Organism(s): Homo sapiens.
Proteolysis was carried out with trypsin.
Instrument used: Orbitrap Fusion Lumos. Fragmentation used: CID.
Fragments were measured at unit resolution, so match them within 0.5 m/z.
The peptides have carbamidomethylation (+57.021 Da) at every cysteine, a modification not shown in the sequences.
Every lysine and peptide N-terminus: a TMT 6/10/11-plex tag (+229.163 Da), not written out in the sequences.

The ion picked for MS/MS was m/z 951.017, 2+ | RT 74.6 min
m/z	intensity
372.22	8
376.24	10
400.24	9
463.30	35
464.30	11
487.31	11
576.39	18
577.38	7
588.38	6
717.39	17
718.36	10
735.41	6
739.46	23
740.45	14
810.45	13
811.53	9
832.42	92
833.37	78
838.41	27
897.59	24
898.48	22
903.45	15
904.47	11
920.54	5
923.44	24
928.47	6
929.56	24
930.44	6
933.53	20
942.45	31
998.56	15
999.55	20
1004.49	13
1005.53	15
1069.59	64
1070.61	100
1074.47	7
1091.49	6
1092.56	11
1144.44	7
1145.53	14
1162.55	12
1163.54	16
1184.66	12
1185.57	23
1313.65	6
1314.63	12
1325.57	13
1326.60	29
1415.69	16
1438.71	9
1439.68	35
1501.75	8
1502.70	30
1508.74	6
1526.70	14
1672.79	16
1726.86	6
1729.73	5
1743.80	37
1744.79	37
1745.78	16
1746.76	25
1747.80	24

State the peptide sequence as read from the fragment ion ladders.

Precursor: m/z 951.017; charge: 2+; neutral mass: 1900.019 Da.

Reading the y ions from the C-terminus, with water plus a proton (19.018) as the start:
y1 376.24: +357.22 = K(+229.16)
y2 463.30: +87.06 = S
y3 576.39: +113.09 = L/I
y4 739.46: +163.07 = Y
y5 810.45: +70.99 = A
y6 897.59: +87.14 = S
y7 998.56: +100.97 = T
y8 1069.59: +71.03 = A
y9 1184.66: +115.07 = D
y10 1313.65: +128.99 = E
y12 1501.75: +188.10 = a gap that fits G + M, or S + T (order open)
Final y -> MH+: 399.28 = a gap that fits A + V, or G + L/I, after taking off the terminal +229.16 (order open)

We read the b series from the N-terminus, starting from a proton (1.007):
b2 400.24: +399.23 = a gap that fits A + V, or G + L/I, after taking off the terminal +229.16 (order open)
b3 487.31: +87.07 = S
b4 588.38: +101.07 = T
b5 717.39: +129.01 = E
b6 832.42: +115.03 = D
b7 903.45: +71.03 = A
b8 1004.49: +101.04 = T
b9 1091.49: +87.00 = S
b10 1162.55: +71.06 = A
b11 1325.57: +163.02 = Y
b12 1438.71: +113.14 = L/I
Interval from the last b ion to the full peptide (MH+ less H2O): 444.31 = a gap that fits K(+229.16) + S (order open)

Result: [399.23 Da]STEDATSAYLSK, incomplete where a mass is shown. L = Leu or Ile.

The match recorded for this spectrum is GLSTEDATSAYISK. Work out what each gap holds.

Gap 399.23 -> (tmt)-GL (399.268)
Total: 1900.020 Da calculated, 1900.019 Da from the precursor.

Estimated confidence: 99%
Peak annotations: [(376.24, "y1"), (463.30, "y2"), (576.39, "y3"), (739.46, "y4"), (810.45, "y5"), (897.59, "y6"), (998.56, "y7"), (1069.59, "y8"), (1184.66, "y9"), (1313.65, "y10"), (1501.75, "y12"), (400.24, "b2"), (487.31, "b3"), (588.38, "b4"), (717.39, "b5"), (832.42, "b6"), (903.45, "b7"), (1004.49, "b8"), (1091.49, "b9"), (1162.55, "b10"), (1325.57, "b11"), (1438.71, "b12"), (1074.47, "b9-NH3"), (1144.44, "b10-H2O"), (1508.74, "b13-NH3"), (372.22, "a2"), (942.45, "precursor-H2O^2"), (464.30, "y2 M+1"), (577.38, "y3 M+1"), (718.36, "b5 M+1"), (740.45, "y4 M+1"), (811.53, "y5 M+1"), (904.47, "b7 M+1")]